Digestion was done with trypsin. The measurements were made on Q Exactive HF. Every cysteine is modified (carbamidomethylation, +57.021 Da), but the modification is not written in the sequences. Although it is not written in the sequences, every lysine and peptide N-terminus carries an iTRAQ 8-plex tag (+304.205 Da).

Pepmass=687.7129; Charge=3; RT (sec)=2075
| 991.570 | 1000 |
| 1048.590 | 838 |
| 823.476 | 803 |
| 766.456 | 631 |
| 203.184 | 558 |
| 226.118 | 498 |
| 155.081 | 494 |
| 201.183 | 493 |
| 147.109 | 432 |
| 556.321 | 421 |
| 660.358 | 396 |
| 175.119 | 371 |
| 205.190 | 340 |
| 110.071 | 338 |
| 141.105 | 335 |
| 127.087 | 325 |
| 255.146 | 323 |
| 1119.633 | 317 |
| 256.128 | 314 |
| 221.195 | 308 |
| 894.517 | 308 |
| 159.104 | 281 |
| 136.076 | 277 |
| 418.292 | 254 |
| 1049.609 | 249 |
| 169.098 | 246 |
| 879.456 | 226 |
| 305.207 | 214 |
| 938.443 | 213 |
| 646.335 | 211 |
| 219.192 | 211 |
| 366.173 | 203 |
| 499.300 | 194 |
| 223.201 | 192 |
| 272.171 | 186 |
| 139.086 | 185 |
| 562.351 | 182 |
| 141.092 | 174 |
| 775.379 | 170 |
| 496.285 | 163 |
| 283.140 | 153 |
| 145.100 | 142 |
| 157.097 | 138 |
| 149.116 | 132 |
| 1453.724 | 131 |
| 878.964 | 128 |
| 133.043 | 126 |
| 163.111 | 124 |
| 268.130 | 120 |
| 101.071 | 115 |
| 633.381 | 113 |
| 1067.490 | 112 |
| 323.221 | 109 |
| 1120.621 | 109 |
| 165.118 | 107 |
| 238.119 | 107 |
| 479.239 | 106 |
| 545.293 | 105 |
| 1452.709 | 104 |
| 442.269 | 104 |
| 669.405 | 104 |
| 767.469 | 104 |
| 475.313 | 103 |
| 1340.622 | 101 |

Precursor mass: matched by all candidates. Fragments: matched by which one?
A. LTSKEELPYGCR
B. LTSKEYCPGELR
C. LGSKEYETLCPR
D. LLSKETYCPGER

Answer: C
Matching the b and y ions to the spectrum gives 2 for A, 3 for B, 10 for C and 2 for D.

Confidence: 99%
Interpreted peaks: immonium C(cam) 133.04; immonium Y 136.08; y1+ 175.12; y2-NH3+ 255.15; y2+ 272.17; b1+ 418.29; b2+ 475.31; y4+ 545.29; b3+ 562.35; y5+ 646.34; y6+ 775.38; y7+ 938.44; y8+ 1067.49